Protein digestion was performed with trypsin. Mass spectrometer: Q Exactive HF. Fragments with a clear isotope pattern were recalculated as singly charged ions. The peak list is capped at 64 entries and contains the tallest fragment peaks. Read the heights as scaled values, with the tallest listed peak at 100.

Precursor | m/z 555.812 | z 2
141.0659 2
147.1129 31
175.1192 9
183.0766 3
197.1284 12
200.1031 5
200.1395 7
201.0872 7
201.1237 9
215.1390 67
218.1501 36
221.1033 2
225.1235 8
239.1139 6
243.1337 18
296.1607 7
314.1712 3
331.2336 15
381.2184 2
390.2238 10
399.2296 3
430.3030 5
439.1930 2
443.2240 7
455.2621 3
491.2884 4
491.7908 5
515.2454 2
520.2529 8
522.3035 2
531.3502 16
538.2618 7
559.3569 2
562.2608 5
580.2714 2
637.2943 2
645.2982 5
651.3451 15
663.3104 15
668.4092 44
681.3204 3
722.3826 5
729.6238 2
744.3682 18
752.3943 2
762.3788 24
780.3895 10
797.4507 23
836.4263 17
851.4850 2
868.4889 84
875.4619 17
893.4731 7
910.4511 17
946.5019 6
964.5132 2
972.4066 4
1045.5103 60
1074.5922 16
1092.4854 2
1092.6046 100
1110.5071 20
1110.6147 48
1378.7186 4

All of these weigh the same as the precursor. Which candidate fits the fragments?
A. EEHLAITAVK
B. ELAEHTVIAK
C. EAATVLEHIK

ELAEHTVIAK, choice B. b and y ions matched to peaks: 5 for A, 17 for B and 4 for C.

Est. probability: 99%
Peak labels: {"147.11": "y1+", "218.15": "y2+", "331.23": "y3+", "430.30": "y4+", "531.35": "y5+", "668.41": "y6+", "797.45": "y7+", "399.23": "y7++", "868.49": "y8+", "491.29": "y9++", "243.13": "b2+", "314.17": "b3+", "580.27": "b5+", "681.32": "b6+", "780.39": "b7+", "893.47": "b8+", "964.51": "b9+", "200.14": "y2-H2O+", "201.12": "y2-NH3+", "390.22": "y7-H2O++", "225.12": "b2-H2O+", "296.16": "b3-H2O+", "562.26": "b5-H2O+", "663.31": "b6-H2O+", "762.38": "b7-H2O+", "875.46": "b8-H2O+", "946.50": "b9-H2O+", "215.14": "a2+", "752.39": "a7+", "1110.61": "p+", "183.08": "AE-H2O internal", "201.09": "AE internal", "221.10": "HT-H2O internal", "239.11": "HT internal", "439.19": "AEHT internal", "491.79": "y9++ isotope"}